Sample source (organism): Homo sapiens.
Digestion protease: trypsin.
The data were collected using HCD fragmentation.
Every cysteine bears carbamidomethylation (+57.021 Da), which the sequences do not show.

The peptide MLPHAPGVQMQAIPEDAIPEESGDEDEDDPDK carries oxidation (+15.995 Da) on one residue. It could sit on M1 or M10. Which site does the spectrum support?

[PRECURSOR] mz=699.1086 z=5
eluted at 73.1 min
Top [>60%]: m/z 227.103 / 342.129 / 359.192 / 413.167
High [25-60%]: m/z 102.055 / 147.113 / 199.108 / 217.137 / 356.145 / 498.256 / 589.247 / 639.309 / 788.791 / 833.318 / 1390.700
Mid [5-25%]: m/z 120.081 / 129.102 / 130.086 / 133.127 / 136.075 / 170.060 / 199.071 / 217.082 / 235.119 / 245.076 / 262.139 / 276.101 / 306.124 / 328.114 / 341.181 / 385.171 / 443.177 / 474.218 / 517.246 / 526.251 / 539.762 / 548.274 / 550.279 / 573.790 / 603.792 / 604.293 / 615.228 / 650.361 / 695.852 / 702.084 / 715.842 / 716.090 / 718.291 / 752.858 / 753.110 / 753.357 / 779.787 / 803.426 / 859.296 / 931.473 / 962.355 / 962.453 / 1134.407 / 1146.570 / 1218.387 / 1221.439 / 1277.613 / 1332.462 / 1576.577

b5 at 550.279, b8 at 803.426 and b9 at 931.473: consistent with M10, not with M1. The site of modification is M10; the peptide is MLPHAPGVQM[Oxidation]QAIPEDAIPEESGDEDEDDPDK.

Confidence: 99%
Peak identities: int. PED = 342.129 | y3 = 359.192 | int. PEDA = 413.167 | int. PE = 227.103 | int. PE-28 = 199.108 | b13 = 1390.700 | int. PEE = 356.145 | y14^2+ = 788.791 | b12^2+ = 639.309 | y5 = 589.247 | y1 = 147.113 | E immonium = 102.055 | a2 = 217.137 | y7 = 833.318 | int. PEESGD = 615.228 | y6 = 718.291 | int. PEDAI = 526.251 | y2 = 262.139 | b12 = 1277.613 | b13^2+ = 695.852 | y4 = 474.218 | y12-18 = 1332.462 | int. ED = 245.076 | y14 = 1576.577 | b5 = 550.279 | int. PH = 235.119 | y14-18^2+ = 779.787 | y11 = 1221.439 | y8 = 962.355 | b10^2+ = 539.762 | y1-18 = 129.102 | b8 = 803.426 | y10 = 1134.407 | b9 = 931.473 | y3-18 = 341.181 | b11^2+ = 603.792 | y1-17 = 130.086 | int. QM[Oxidation] = 276.101 | int. DDP = 328.114 | int. PEES = 443.177 | int. ES = 217.082 | int. ES-18 = 199.071